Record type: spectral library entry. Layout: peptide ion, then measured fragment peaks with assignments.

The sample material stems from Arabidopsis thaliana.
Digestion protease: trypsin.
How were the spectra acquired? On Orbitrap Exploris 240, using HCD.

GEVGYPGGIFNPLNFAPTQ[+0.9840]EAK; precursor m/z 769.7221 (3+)
110.072 9
115.087 8
120.081 100 immonium F
121.078 7
129.103 18 y1-18
130.066 9
130.087 7 y1-17
136.076 64 immonium Y
147.114 15 y1
155.082 11 internal PG
159.077 16 a2
159.093 19
170.131 10
171.114 8 internal GI
174.125 7
175.120 9
183.150 24 internal PL-28
185.166 9
187.072 47 b2
193.098 8 internal GY-28
197.130 8
198.126 17
199.124 8
211.145 9 internal PL
212.104 17 internal NP
213.161 10
215.140 7
218.151 12 y2
221.093 7 internal GY
226.120 10
226.572 6
226.603 11
228.136 7 internal LN
234.126 7 internal FN-28
262.120 20 internal FN
286.142 19 b3
297.193 25
301.188 18
305.114 25
322.189 7
325.189 46 internal NPL
329.184 8 y3-18
337.674 7 y6^2
343.163 21 b4
347.195 9 y3
350.136 7
394.209 7
404.182 19
407.158 18
444.265 11
457.191 12
460.222 7
461.201 12
472.257 25 internal IFNP
476.236 6 y4
478.230 34 a5
488.219 8 b5-18
506.226 31 b5
528.231 13 internal PTQ[+0.9840]EA
541.281 11
543.291 7
545.275 6
569.275 23
586.300 59 internal PGGIFN
608.815 8 y11^2
656.328 11 y6-18
673.354 35
674.339 90 y6
737.387 9
744.393 17
745.377 45 y7
796.435 12
830.406 11 b9
873.442 6
874.442 8 y8-18
875.438 8 y8-18 iso1
891.456 13
892.450 47 y8
901.463 21 y17^2
910.474 13
977.475 8 b10
987.518 7
988.492 10
989.473 14 y9-17
1005.505 27
1006.489 79 y9
1053.491 8
1057.548 10
1063.511 10
1073.513 7 b11-18
1074.511 9 b11-18 iso1
1081.504 7
1091.518 34 b11
1100.597 7
1119.576 9 y10
1128.583 8
1215.645 10
1216.628 38 y11
1228.589 7
1330.673 9 y12
Confidence: high, 99%